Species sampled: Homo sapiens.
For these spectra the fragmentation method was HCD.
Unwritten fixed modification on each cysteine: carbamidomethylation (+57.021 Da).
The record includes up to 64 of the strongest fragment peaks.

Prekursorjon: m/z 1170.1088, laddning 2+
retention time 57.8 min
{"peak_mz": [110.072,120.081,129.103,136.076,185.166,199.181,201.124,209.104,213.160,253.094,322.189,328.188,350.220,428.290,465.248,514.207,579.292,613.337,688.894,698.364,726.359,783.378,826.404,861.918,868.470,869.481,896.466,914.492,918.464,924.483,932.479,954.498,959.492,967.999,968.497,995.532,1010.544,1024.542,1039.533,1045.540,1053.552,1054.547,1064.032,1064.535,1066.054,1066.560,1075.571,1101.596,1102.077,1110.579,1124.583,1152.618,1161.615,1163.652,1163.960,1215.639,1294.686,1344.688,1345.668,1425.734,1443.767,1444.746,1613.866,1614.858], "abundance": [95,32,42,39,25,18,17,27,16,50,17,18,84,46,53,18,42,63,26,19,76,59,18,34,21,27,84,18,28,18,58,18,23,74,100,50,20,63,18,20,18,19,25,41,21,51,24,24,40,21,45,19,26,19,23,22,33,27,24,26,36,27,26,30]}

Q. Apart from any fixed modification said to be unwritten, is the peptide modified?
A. No, nothing to report.

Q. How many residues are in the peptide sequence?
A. It has 22 residues.

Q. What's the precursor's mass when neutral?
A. Evaluating 2 × (m/z − 1.00728) gives 2338.203 Da.

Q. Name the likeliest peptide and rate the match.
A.
#1 VIHDNFGIVEGLMTTVHAITAT - confident, 99%

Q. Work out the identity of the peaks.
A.
Imm-H 110.072
Imm-F 120.081
a2 185.166
int TV 201.124
int HA 209.104
b2 213.160
int HD 253.094
int HAI 322.189
b3 350.220
b4 465.248
int HDNF 514.207
b5 579.292
y6 613.337
a6 698.364
b6 726.359
b7 783.378
a8 868.470
b8 896.466
y9 914.492
b17(2+) 932.479
b18-17(2+) 959.492
b18(2+) 967.999
b18(2+) 13C 968.497
b9 995.532
b19(2+) 1024.542
y10 1045.540
y20(2+) 1064.032
y20(2+) 13C 1064.535
b20-18(2+) 1066.054
b20-17(2+) 1066.560
b21-17(2+) 1102.077
b21(2+) 1110.579
b10 1124.583
y12 1215.639
b12 1294.686
y13 1344.688
b13 1425.734
y14 1443.767
y16 1613.866
y16 13C 1614.858

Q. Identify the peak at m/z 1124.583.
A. The ion b10 gives the peak at m/z 1124.583; it corresponds to the first 10 residues (VIHDNFGIVE), charge 1+.

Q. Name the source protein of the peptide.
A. Glyceraldehyde-3-phosphate dehydrogenase (GAPDH, P04406), residues 163 to 184.

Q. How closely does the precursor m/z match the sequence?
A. The expected m/z is 1170.1068, making the error +1.7 ppm.

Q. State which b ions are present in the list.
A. b2, b3, b4, b5, b6, b7, b8, b9, b10, b12, b13, b17, b18, b19 and b21.